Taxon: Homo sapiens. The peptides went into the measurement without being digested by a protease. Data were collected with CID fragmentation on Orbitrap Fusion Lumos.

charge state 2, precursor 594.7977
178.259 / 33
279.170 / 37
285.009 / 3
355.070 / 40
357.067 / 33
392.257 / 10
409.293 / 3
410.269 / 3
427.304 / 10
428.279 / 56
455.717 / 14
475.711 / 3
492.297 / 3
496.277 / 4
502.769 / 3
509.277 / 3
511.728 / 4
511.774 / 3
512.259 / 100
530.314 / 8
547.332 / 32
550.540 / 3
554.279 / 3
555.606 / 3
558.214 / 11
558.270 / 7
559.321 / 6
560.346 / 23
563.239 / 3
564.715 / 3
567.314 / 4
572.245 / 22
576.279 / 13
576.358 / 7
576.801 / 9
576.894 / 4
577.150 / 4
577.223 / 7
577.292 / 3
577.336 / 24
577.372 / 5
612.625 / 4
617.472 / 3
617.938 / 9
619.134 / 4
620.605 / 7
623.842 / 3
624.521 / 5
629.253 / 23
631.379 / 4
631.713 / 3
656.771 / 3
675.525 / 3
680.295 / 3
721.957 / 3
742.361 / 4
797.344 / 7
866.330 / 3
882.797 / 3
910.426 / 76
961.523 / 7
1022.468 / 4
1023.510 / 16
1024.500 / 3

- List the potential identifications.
  QEQGDAPAILF
Est. probability: 99%
Competing matches: none

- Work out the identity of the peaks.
  y2 279.17, y3 392.26, b5 558.21, y5 560.35, b6 629.25, y6 631.38, b8 797.34, b9 910.43, b10 1023.51

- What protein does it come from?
  HLA class II histocompatibility antigen, DM alpha chain (HLA-DMA, P28067), residues 90 to 100.

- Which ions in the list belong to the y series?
  y2, y3, y5 and y6.